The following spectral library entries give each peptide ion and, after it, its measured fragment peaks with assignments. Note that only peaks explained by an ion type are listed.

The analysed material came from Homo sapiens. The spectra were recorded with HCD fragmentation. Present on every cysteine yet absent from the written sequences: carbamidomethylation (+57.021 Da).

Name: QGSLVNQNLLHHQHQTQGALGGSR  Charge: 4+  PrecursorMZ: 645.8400
(101.0714 45%) = a1
(110.0716 100%) = imm H
(158.0924 11%) = a2
(175.1190 44%) = y1
(186.0871 11%) = b2
(240.1338 20%) = internal GSL-H2O
(255.1089 12%) = b3-H2O
(258.1447 12%) = internal GSL
(369.1778 12%) = b4-NH3
(376.1953 26%) = y4
(489.2806 21%) = y5
(536.2756 13%) = b14^3
(556.2834 9%) = y11^2
(560.3082 9%) = y6
(581.3080 13%) = b6-H2O
(611.8072 11%) = y12-NH3^2
(617.3381 42%) = y7
(688.8414 15%) = y13^2
(699.3563 13%) = y19^3
(728.3687 13%) = y8-NH3
(745.3906 42%) = y8
(757.3698 17%) = y14^2
(805.3914 11%) = y15-NH3^2
(823.4084 15%) = b8-H2O
(846.4386 37%) = y9
(974.4979 18%) = y10
(1111.5547 19%) = y11
Estimated confidence: fairly confident, 90%